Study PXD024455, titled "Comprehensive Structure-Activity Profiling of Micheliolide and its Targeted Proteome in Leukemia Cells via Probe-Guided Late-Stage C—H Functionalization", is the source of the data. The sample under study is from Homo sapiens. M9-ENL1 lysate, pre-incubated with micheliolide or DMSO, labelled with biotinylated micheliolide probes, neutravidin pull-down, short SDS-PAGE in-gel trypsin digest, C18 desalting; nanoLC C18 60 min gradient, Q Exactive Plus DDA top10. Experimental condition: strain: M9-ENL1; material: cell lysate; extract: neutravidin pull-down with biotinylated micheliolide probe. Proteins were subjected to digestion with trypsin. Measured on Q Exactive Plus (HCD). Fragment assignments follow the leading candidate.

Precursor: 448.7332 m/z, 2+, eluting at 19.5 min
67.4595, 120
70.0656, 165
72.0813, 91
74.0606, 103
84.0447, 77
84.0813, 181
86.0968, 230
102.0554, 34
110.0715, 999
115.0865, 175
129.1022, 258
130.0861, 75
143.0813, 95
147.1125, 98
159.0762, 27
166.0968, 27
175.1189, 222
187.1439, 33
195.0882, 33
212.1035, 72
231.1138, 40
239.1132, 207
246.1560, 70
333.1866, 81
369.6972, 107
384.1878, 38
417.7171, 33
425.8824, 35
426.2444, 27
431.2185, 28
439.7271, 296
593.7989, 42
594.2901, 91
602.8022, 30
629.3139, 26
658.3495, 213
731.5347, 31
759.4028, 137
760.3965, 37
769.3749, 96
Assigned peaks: y1 +R 175.12 | y6 658.35 | y7 +T 759.40 | b2 +HT 239.11 | y3-NH3 384.19 | precursor-H2O++ 439.73 | internal TG 159.08 | Imm-P 70.07 | Imm-T 74.06 | Imm-E-H2O 84.04 | Imm-L/I 86.10 | Imm-E 102.06 | Imm-H 110.07
Proposed sequence: HTGISPER - fairly high
Mods: none
Precursor error: +0.7 ppm
Share of listed intensity explained: 57%
Backbone bonds with an ion: 3 of 7
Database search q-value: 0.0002
Taxon: Homo sapiens
Precursor neutral mass: 895.452 Da
Order not shown by the fragments: G3-E7